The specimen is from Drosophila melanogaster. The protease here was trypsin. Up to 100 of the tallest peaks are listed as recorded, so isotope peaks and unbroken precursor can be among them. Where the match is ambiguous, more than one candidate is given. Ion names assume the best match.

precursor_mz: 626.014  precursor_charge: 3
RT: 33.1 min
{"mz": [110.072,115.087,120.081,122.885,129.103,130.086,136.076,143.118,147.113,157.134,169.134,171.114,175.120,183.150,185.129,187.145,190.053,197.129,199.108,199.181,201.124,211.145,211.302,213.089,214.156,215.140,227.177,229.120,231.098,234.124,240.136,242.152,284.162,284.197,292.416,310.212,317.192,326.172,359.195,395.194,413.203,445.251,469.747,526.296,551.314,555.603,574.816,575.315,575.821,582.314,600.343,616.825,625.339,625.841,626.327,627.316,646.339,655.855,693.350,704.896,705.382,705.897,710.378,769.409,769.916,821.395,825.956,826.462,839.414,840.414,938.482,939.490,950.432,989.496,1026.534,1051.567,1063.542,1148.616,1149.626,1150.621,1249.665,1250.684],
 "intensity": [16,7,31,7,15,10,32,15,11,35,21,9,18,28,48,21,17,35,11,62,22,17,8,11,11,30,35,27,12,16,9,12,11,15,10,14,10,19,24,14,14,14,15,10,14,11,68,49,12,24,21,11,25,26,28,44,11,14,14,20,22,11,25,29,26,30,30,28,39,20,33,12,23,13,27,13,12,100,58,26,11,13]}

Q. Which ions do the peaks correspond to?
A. [(1148.616, "y10"), (574.816, "y10²⁺"), (1149.626, "y10 M+1"), (575.315, "y10²⁺ M+1"), (185.129, "b2"), (839.414, "y7"), (157.134, "a2"), (938.482, "y8"), (821.395, "y7-H2O"), (1150.621, "y10 M+2"), (710.378, "y6"), (582.314, "y5"), (840.414, "y7 M+1"), (175.120, "y1"), (110.072, "imm H"), (284.197, "b3"), (469.747, "y8²⁺"), (310.212, "PIV internal"), (445.251, "y4"), (693.350, "y6-NH3"), (1051.567, "y9"), (939.490, "y8 M+1"), (575.821, "y10²⁺ M+2"), (616.825, "y11-NH3²⁺"), (1249.665, "y11"), (317.192, "y3"), (526.296, "y9²⁺")]

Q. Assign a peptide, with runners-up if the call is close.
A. LAVETLTPIVEQHQAAR
Match confidence: secure

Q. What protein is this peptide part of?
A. Tryptophan--tRNA ligase, cytoplasmic (TrpRS, Q0KI98), residues 393 to 409.

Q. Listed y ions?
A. y1, y3, y4, y5, y6, y7, y8, y9, y10 and y11.

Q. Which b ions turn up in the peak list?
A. b2 and b3.